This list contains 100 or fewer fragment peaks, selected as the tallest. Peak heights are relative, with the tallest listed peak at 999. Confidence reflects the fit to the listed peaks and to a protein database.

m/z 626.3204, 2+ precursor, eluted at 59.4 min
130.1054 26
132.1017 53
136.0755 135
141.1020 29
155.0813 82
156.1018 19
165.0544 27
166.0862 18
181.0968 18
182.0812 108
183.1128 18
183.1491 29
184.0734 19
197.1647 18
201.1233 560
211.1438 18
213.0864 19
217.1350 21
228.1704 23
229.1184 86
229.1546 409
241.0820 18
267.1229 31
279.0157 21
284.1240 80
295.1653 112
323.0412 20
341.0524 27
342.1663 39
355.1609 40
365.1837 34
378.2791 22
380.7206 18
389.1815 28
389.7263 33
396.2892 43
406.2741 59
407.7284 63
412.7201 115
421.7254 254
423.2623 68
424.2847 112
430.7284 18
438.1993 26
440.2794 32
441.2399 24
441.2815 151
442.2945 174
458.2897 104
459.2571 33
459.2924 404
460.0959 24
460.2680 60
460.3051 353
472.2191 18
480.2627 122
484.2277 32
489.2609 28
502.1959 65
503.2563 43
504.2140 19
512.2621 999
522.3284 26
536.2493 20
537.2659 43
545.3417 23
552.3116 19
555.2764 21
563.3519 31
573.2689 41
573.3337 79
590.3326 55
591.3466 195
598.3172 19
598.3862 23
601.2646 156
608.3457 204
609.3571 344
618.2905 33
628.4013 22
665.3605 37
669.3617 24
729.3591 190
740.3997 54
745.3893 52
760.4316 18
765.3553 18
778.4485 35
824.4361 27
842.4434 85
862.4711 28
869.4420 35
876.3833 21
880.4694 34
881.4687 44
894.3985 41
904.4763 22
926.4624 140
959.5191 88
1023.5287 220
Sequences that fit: {"DIPGEAM[+15.9949]VKLY": 0.99}
PTMs: oxidation on M7; Error: +3.6 ppm; Bonds covered: 9 of 10; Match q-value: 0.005; Source protein: Casein kinase II subunit beta (CSNK2B, P67870); Neutral mass: 1250.626 Da
Fragment assignments:
* 136.0755 = Y immonium
* 182.0812 = y1+
* 201.1233 = a2+
* 229.1184 = b2+
* 284.1240 = PGE internal
* 295.1653 = y2+
* 355.1609 = PGEA internal
* 365.1837 = b4-H2O+
* 423.2623 = y3+
* 480.2627 = y9-CH4SO++
* 502.1959 = PGEAM[+15.9949] internal
* 503.2563 = y9-H2O++
* 512.2621 = y9++
* 522.3284 = y4+
* 601.2646 = PGEAM[+15.9949]V internal
* 669.3617 = y5+
* 740.3997 = y6+
* 862.4711 = y8-CH4SO+
* 869.4420 = y7+
* 926.4624 = y8+
* 959.5191 = y9-CH4SO+
* 1023.5287 = y9+

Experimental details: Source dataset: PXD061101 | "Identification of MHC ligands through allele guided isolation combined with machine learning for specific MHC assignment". The sample was taken from Homo sapiens. Sample conditions: strain: LP-1; material: cell line MHC class I immunopeptides; extract: sequential acetonitrile elution (mix). Sample preparation did not include digestion with a protease. Tandem mass spectra were obtained on Q Exactive by means of HCD fragmentation.